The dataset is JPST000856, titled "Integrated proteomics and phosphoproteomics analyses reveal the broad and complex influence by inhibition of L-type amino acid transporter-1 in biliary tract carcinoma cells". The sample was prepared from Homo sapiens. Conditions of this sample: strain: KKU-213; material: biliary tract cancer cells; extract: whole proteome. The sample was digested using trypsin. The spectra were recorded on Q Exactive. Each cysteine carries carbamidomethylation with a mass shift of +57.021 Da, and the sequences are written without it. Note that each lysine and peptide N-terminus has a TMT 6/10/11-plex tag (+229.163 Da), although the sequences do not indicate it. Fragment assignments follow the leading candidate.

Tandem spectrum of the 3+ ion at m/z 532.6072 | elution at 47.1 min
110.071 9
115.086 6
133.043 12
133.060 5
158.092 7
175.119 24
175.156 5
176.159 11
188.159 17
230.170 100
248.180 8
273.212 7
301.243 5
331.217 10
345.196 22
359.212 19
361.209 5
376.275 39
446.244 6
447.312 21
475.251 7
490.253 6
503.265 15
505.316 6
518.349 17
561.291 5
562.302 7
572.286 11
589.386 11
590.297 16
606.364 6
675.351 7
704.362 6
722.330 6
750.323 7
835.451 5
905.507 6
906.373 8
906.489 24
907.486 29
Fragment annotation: {"376.275": "y1 +K", "447.312": "y2 +A", "518.349": "y3 +A", "589.386": "y4 +A", "345.196": "b1 +N[+0.9840]", "446.244": "b2 +T", "503.265": "b3 +G", "590.297": "b4 +S", "750.323": "b5 +C", "572.286": "b4-18", "562.302": "a4", "722.330": "a5", "133.043": "imm C(cam)", "230.170": "cleaved tag"}
Peptide: N[+0.9840]TGSCQEAAAK (confidence 99%)
PTMs: deamidation on N1
Molecular formula: C59[13C]8H112N16[15N]2O24S
Monoisotopic mass: 1594.8027 Da
Explained intensity: 53%
Bond coverage: 9 of 10
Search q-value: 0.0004
Protein match: Serine palmitoyltransferase 2 (SPTLC2, O15270)
Protein positions: 184-194
Species: Homo sapiens
Neutral mass: 1594.800 Da